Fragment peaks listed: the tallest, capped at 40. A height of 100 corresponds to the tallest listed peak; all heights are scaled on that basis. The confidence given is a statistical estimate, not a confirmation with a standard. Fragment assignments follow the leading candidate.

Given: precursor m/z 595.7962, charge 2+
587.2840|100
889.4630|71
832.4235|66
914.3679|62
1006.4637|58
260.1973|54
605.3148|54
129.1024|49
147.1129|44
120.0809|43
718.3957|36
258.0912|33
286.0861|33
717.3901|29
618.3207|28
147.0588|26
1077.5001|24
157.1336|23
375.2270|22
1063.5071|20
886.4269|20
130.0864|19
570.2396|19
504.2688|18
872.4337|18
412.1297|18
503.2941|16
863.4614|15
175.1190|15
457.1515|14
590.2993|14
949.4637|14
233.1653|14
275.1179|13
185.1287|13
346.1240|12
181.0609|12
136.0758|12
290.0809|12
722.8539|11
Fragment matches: 157.1336 = a2 | 175.1190 = y1 | 185.1287 = b2 | 503.2941 = y4 | 587.2840 = precursor-NH3++ | 618.3207 = y5 | 717.3901 = y6 | 832.4235 = y7 | 1006.4637 = y8 | 1077.5001 = y9
Match: LAC(pam)DVDQVTR (90%)
Chemical formula: C48H83N15O18S
Theoretical neutral mass: 1189.5761 Da
Error: +1.4 ppm
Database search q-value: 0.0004
Neutral mass: 1189.578 Da

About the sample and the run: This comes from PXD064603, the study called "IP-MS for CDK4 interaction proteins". Species of origin: Homo sapiens. Conditions of this sample: strain: HEK-293T; material: cells; genotype: Flag empty vector; treatment: anti-Flag immunoprecipitation; time: 48 h after transfection; extract: Flag M2-agarose pull-down, SDS-PAGE. The proteins had been digested by trypsin. Instrument: Orbitrap Fusion Lumos (fragmentation by HCD).